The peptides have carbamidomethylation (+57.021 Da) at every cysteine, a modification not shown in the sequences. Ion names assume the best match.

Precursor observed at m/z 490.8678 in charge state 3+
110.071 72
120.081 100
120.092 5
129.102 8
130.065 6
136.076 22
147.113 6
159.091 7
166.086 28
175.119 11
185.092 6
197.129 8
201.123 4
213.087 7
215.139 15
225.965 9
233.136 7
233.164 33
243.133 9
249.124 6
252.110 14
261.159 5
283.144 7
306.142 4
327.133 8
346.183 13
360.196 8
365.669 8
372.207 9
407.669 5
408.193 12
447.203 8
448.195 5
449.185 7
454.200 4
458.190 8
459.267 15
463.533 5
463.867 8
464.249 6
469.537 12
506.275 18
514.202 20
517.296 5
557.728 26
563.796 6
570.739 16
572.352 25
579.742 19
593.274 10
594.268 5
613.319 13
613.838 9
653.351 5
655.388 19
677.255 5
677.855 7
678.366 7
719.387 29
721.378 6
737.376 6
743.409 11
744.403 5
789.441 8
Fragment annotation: 166.086 y1 +F; 252.110 b2 +HN; 514.202 b4 +FD; 677.255 b5 +Y; 407.669 b6++ +H; 458.190 b7++ +T; 579.742 b9++ +WG; 249.124 y2-CH4SO; 593.274 y5-CH4SO; 449.185 b7-H2O++; 570.739 b9-H2O++; 469.537 precursor-CH4SO+++; 110.071 imm(H); 120.081 imm(F); 136.076 imm(Y); 159.091 imm(W)
Ranked matches:
1) HNFDYHTWGM[Oxidation]F (confident, 98%)
Formula: C69H83N17O18S | Error: -0.5 ppm | Matched intensity: 43% | Residues the ladder does not order: H1-N2, F3-D4, W8-G9

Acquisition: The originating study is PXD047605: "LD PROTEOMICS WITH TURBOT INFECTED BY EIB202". Taxon: Scophthalmus maximus. Recorded for this sample: material: liver lipid droplets; time: 48 hours post-injection; treatment: PBS injection (control). Digestion enzyme: trypsin. The spectra come from Q Exactive HF, and fragmentation was by HCD.